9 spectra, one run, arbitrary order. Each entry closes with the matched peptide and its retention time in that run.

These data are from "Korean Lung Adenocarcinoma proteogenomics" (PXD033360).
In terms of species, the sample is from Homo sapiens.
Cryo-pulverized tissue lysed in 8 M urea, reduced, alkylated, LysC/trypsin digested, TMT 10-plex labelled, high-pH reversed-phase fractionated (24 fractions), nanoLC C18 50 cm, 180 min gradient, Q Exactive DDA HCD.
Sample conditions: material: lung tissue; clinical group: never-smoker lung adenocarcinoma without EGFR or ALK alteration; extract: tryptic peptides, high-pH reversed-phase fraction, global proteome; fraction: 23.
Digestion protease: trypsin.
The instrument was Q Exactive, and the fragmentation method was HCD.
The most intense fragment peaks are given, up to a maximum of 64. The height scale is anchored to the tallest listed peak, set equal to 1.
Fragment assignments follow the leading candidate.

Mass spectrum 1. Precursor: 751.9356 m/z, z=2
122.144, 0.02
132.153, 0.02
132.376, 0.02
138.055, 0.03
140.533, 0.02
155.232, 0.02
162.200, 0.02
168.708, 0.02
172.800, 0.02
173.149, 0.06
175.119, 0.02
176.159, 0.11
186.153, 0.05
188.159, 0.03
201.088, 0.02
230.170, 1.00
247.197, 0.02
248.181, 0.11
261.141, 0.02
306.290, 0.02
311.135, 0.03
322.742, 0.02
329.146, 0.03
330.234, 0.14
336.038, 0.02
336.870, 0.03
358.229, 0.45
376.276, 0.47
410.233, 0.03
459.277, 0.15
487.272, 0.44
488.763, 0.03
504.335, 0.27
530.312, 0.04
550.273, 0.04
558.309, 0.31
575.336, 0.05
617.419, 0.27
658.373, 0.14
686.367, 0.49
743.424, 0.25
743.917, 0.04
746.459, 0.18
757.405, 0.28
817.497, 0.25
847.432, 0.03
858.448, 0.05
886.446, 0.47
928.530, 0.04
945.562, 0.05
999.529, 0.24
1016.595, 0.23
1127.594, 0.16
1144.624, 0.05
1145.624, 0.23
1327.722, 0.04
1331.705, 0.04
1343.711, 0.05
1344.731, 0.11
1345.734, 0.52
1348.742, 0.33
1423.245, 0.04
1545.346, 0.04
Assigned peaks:
376.276  y1 +K[+229.1629]
504.335  y2 +Q
617.419  y3 +L
746.459  y4 +E
817.497  y5 +A
945.562  y6 +Q
1016.595  y7 +A
358.229  b1 +[+229.1629]-Q
487.272  b2 +E
558.309  b3 +A
686.367  b4 +Q
757.405  b5 +A
886.446  b6 +E
999.529  b7 +L
1127.594  b8 +Q
928.530  y6-NH3
330.234  a1
459.277  a2
530.312  a3
658.373  a4
858.448  a6
743.424  p-NH3++
201.088  internal EA
311.135  internal EAQ-H2O
329.146  internal EAQ
230.170  cleaved tag
Assignment: [+229.1629]-QEAQAELQK[+229.1629] [confident, 99%]
RT: 102.9 min

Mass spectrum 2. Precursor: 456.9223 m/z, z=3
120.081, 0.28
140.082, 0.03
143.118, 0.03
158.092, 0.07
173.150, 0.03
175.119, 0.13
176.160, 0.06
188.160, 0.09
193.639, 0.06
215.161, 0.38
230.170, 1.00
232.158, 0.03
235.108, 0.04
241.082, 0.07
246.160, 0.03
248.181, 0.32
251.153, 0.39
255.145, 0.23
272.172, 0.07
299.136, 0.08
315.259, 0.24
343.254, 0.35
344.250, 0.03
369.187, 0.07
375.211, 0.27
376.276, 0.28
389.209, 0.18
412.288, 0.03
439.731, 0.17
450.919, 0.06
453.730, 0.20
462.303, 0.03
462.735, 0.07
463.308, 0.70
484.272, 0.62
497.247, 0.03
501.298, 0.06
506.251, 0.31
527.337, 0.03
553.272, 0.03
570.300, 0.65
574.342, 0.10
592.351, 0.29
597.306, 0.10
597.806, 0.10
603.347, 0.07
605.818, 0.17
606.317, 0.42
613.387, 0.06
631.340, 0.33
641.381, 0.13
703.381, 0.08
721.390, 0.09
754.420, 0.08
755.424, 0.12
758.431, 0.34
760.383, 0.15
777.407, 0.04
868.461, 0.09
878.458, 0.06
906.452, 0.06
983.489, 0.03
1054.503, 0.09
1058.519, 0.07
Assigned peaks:
376.276  y1 +K[+229.1629]
463.308  y2 +S
232.158  y2++
592.351  y3 +E
721.390  y4 +E
868.461  y5 +F
983.489  y6 +D
193.639  b1++ +[+229.1629]-R
501.298  b2 +D
251.153  b2++
777.407  b4 +FE
389.209  b4++
906.452  b5 +E
453.730  b5++
497.247  b6++ +S
574.342  y3-H2O
703.381  y4-H2O
484.272  b2-NH3
631.340  b3-NH3
760.383  b4-NH3
878.458  a5
450.919  p-H2O+++
120.081  immonium F
230.170  cleaved tag
Assignment: [+229.1629]-RDFEESK[+229.1629] [confident, 99%]
RT: 90.0 min

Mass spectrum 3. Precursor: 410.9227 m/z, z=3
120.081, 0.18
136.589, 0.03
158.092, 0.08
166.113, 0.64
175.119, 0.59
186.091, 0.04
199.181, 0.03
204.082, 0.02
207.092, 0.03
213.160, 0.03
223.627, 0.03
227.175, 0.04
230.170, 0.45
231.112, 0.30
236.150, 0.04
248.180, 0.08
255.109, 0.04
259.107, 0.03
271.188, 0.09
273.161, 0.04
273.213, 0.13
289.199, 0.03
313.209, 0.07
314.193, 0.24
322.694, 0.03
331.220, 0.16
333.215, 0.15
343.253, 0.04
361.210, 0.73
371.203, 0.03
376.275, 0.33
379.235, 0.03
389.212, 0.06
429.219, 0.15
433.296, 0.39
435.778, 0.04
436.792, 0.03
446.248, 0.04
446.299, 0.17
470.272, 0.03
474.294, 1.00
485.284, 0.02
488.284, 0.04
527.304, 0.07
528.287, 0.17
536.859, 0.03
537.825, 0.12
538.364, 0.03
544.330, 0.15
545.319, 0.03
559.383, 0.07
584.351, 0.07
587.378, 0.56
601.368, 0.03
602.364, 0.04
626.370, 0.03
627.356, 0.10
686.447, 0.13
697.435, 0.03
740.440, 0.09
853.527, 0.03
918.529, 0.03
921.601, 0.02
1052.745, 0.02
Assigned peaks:
175.119  y1 +R
331.220  y2 +R
166.113  y2++
446.248  y3 +D
223.627  y3++
545.319  y4 +V
273.161  y4++
322.694  y5++ +V
379.235  y6++ +L
435.778  y7++ +I
361.210  b1 +[+229.1629]-M
474.294  b2 +I
587.378  b3 +L
686.447  b4 +V
158.092  y1-NH3
313.209  y2-H2O
314.193  y2-NH3
429.219  y3-NH3
527.304  y4-H2O
528.287  y4-NH3
626.370  y5-H2O
627.356  y5-NH3
740.440  y6-NH3
853.527  y7-NH3
333.215  a1
446.299  a2
559.383  a3
199.181  internal IL-CO
213.160  internal LV
227.175  internal IL
371.203  internal VDR
470.272  internal VVDR
230.170  cleaved tag
Assignment: [+229.1629]-MILVVDRR [confident, 99%]
RT: 121.3 min

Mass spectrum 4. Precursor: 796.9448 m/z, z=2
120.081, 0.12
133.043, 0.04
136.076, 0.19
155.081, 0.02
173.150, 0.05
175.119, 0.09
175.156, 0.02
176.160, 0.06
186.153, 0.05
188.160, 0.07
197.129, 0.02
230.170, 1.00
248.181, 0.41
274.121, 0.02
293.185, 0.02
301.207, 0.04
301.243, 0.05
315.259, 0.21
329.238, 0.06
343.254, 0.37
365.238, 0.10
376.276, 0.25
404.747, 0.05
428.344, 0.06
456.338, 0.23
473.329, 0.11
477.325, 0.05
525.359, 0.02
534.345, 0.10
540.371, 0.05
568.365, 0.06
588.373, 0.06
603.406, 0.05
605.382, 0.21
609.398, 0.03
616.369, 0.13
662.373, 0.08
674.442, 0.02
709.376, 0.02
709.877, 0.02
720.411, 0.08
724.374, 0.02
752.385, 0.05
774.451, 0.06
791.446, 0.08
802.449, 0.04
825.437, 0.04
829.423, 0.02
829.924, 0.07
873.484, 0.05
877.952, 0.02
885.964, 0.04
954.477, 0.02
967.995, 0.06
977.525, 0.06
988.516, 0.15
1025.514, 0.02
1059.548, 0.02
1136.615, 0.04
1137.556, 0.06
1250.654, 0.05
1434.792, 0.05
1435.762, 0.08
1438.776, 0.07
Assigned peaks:
376.276  y1 +K[+229.1629]
477.325  y2 +T
534.345  y3 +G
605.382  y4 +A
720.411  y5 +D
791.446  y6 +A
977.525  y7 +W
1137.556  y8 +C[+57.0215]
343.254  b1 +[+229.1629]-L
456.338  b2 +L
616.369  b3 +C[+57.0215]
802.449  b4 +W
873.484  b5 +A
988.516  b6 +D
1059.548  b7 +A
315.259  a1
428.344  a2
588.373  a3
774.451  a4
133.043  immonium C(cam)
230.170  cleaved tag
Assignment: [+229.1629]-LLC[+57.0215]WADAGTK[+229.1629] [confident, 99%]
RT: 159.0 min

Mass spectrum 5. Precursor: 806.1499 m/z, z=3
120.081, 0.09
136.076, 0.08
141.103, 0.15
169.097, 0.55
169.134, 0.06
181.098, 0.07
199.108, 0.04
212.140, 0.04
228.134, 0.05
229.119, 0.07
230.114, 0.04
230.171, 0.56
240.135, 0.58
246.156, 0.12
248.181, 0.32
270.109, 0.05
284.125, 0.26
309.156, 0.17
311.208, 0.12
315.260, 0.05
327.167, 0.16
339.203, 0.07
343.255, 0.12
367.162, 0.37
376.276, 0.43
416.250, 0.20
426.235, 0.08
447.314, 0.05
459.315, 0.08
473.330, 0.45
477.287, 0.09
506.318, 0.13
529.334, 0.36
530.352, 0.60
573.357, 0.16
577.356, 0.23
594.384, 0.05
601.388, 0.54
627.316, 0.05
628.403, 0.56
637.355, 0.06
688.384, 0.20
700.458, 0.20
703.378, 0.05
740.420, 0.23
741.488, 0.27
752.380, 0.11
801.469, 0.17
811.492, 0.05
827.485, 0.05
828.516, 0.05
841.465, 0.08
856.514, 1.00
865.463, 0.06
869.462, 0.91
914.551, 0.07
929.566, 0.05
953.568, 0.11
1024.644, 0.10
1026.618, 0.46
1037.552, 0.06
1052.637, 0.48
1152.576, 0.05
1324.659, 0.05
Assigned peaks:
376.276  y1 +K[+229.1629]
473.330  y2 +P
530.352  y3 +G
601.388  y4 +A
700.458  y5 +V
828.516  y6 +Q
929.566  y7 +T
1026.618  y8 +P
416.250  b1 +[+229.1629]-W
529.334  b2 +L
628.403  b3 +V
741.488  b4 +I
856.514  b5 +D
953.568  b6 +P
1052.637  b7 +V
811.492  y6-NH3
1024.644  a7
141.103  internal PA-CO
169.097  internal PA
181.098  internal PT-H2O
199.108  internal PT
228.134  internal QV
229.119  internal ID
230.114  internal TQ
240.135  internal PAA
309.156  internal PTQ-H2O
327.167  internal PTQ
339.203  internal VPAA
426.235  internal VPTQ
230.171  cleaved tag
Assignment: [+229.1629]-WLVIDPVPAAVPTQVAGPK[+229.1629] [confident, 99%]
Probable co-eluting peptide: [+229.1629]-LYAYEPADTALLLDNM[+15.9949]K[+229.1629]/3 at m/z 805.77, with b2 506.318, b3 577.356, y3 637.355, b4 740.420, y4 752.380, y5 865.463, b5 869.462, b7 1037.552, b8 1152.576, b10 1324.659
RT: 173.5 min

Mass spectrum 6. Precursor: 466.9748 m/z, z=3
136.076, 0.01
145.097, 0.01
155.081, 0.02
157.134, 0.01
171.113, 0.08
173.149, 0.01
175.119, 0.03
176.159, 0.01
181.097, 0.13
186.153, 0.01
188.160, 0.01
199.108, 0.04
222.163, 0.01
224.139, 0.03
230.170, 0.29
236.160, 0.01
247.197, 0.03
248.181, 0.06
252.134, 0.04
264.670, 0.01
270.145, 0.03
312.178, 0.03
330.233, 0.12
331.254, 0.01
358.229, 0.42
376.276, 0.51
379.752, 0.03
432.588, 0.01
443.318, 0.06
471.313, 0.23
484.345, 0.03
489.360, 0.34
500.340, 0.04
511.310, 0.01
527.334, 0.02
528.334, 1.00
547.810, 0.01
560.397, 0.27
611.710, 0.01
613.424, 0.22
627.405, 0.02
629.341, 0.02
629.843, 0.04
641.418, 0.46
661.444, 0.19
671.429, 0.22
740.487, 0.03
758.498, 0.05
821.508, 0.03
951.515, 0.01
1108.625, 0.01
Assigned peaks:
376.276  y1 +K[+229.1629]
489.360  y2 +L
560.397  y3 +A
661.444  y4 +T
758.498  y5 +P
379.752  y5++
358.229  b1 +[+229.1629]-Q
471.313  b2 +L
528.334  b3 +G
641.418  b4 +L
740.487  y5-H2O
511.310  b3-NH3
821.508  b6-H2O
330.233  a1
443.318  a2
500.340  a3
613.424  a4
171.113  internal LG
181.097  internal PT-H2O
199.108  internal PT
252.134  internal PTA-H2O
270.145  internal PTA
230.170  cleaved tag
Assignment: [+229.1629]-QLGLPTALK[+229.1629] [confident, 99%]
RT: 149.5 min

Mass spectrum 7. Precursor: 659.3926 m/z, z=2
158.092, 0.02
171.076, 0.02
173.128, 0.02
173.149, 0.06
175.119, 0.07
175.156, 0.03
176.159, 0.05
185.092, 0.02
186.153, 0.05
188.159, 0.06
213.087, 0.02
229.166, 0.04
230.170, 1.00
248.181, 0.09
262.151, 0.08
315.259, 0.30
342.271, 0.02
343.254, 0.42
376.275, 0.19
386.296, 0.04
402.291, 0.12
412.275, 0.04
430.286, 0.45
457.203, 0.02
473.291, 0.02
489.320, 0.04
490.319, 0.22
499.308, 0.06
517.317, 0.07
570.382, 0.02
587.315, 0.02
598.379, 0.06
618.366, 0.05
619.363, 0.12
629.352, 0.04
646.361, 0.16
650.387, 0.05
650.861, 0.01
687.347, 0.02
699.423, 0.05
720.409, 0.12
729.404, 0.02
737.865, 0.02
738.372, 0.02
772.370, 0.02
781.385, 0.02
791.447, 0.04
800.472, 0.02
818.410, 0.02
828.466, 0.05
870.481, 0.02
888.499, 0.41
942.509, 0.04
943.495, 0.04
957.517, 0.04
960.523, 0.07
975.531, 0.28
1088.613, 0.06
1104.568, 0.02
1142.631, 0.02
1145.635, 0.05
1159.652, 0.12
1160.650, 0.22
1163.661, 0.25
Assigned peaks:
376.275  y1 +K[+229.1629]
490.319  y2 +N
619.363  y3 +E
720.409  y4 +T
791.447  y5 +A
888.499  y6 +P
975.531  y7 +S
343.254  b1 +[+229.1629]-L
430.286  b2 +S
598.379  b4 +PA
699.423  b5 +T
828.466  b6 +E
942.509  b7 +N
473.291  y2-NH3
870.481  y6-H2O
957.517  y7-H2O
412.275  b2-H2O
315.259  a1
402.291  a2
570.382  a4
800.472  a6
650.387  p-H2O++
185.092  internal SP
230.170  cleaved tag
Assignment: [+229.1629]-LSPATENK[+229.1629] [confident, 99%]
RT: 103.1 min

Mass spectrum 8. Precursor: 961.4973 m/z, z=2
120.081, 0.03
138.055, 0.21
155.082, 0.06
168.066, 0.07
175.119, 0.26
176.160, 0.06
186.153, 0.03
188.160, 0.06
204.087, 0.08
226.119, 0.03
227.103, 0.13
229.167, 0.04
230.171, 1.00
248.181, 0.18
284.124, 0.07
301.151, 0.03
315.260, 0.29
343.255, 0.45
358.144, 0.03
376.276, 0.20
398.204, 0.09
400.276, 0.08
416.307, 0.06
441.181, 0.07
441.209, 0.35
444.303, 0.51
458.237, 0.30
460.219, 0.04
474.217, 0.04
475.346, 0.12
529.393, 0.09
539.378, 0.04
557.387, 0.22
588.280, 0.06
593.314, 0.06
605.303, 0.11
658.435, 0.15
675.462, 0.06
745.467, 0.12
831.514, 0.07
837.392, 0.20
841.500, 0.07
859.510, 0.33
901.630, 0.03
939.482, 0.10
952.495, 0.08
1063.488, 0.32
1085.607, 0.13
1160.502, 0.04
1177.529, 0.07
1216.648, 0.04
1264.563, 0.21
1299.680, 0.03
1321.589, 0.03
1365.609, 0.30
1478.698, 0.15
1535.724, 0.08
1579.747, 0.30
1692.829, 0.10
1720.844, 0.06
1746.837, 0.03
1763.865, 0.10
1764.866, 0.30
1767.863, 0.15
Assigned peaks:
175.119  y1 +R
458.237  y4 +PGE
605.303  y5 +F
837.392  y7 +MT
1063.488  y9 +PE
1177.529  y10 +N
1264.563  y11 +S
1365.609  y12 +T
1478.698  y13 +I
1579.747  y14 +T
343.255  b1 +[+229.1629]-L
444.303  b2 +T
557.387  b3 +I
658.435  b4 +T
745.467  b5 +S
859.510  b6 +N
1085.607  b8 +PE
1216.648  b9 +M
441.209  y4-NH3
588.280  y5-NH3
1160.502  y10-NH3
539.378  b3-H2O
841.500  b6-H2O
1299.680  b10-H2O
315.260  a1
416.307  a2
529.393  a3
831.514  a6
952.495  p-H2O++
155.082  internal PG
227.103  internal PE
284.124  internal PGE
358.144  internal PEM
120.081  immonium F
230.171  cleaved tag
Assignment: [+229.1629]-LTITSNPEMTFPGER [confident, 99%]
RT: 155.5 min

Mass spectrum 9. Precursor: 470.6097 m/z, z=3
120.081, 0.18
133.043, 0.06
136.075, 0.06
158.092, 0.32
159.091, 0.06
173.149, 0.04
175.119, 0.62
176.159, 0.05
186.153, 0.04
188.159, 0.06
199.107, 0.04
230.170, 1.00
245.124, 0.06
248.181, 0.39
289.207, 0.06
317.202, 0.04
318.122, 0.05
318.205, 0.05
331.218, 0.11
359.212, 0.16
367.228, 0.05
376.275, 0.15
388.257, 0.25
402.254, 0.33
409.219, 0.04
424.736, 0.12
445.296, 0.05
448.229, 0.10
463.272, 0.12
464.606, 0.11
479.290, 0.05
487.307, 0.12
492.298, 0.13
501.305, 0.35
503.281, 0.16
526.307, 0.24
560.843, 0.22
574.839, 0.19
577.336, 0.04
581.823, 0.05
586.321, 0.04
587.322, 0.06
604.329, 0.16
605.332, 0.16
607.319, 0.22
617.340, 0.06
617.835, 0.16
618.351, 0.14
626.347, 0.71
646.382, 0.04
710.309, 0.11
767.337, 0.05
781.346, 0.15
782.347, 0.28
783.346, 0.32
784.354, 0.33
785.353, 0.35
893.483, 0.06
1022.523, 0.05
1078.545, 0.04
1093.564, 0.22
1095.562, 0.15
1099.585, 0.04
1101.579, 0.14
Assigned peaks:
175.119  y1 +R
409.219  y3 +FS
607.319  y5 +PT
526.307  y7++ +SK[+229.1629]
359.212  b1 +[+229.1629]-E
402.254  b3++ +SK[+229.1629]
501.305  b5++ +PT
574.839  b6++ +F
618.351  b7++ +S
158.092  y1-NH3
245.124  y2-NH3
492.298  b5-H2O++
331.218  a1
464.606  p-H2O+++
120.081  immonium F
230.170  cleaved tag
Assignment: [+229.1629]-ESK[+229.1629]PTFSR [probable, 90%]
RT: 93.0 min